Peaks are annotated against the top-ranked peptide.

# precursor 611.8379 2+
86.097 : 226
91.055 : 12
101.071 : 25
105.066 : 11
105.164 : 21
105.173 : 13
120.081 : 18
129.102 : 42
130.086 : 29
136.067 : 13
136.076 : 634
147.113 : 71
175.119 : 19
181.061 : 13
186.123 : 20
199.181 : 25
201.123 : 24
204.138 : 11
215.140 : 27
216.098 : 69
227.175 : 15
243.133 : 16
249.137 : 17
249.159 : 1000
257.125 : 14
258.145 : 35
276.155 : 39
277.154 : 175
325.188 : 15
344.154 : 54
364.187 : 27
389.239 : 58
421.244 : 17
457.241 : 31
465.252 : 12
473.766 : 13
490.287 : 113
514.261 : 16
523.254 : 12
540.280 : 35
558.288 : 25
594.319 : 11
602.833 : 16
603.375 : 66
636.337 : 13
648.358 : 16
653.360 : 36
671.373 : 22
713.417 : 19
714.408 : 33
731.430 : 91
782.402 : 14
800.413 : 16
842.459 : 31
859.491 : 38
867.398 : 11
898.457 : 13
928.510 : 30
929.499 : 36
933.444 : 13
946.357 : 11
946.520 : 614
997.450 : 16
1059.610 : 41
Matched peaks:
mz,ion
147.113,y1 +K
276.155,y2 +E
389.239,y3 +L
490.287,y4 +T
603.375,y5 +L
731.430,y6 +Q
859.491,y7 +Q
946.520,y8 +S
473.766,y8++
1059.610,y9 +I
277.154,b2 +YI
364.187,b3 +S
129.102,y1-H2O
130.086,y1-NH3
258.145,y2-H2O
713.417,y6-H2O
714.408,y6-NH3
842.459,y7-NH3
421.244,y7-H2O++
928.510,y8-H2O
465.252,y8-NH3++
249.159,a2
602.833,precursor-H2O++
201.123,internal IS
215.140,internal LT
216.098,internal SQ
243.133,internal LE
257.125,internal QQ
344.154,internal SQQ
457.241,internal ISQQ
86.097,imm. L/I
101.071,imm. Q
136.076,imm. Y
Candidates, best first: {"YISQQLTLEK": "99%"}
Modifications: none | Molecular formula: C55H91N13O18 | Theoretical neutral mass: 1221.6605 Da | Precursor error: +0.6 ppm | Backbone bonds with an ion: 9 of 9 | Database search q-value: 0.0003 | Protein: Apolipophorin (PSYICH_LOCUS3168, A0A9P0CET2) | Location: 2005-2014 | Measured neutral mass: 1221.661 Da | Order taken from the database: none

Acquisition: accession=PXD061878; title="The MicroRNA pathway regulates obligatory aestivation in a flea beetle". Sample source (organism): Psylliodes chrysocephalus. Conditions of this sample: material: whole body, adult females (pool of 4). The digest was prepared with trypsin. Instrument: Q Exactive (fragmentation by HCD).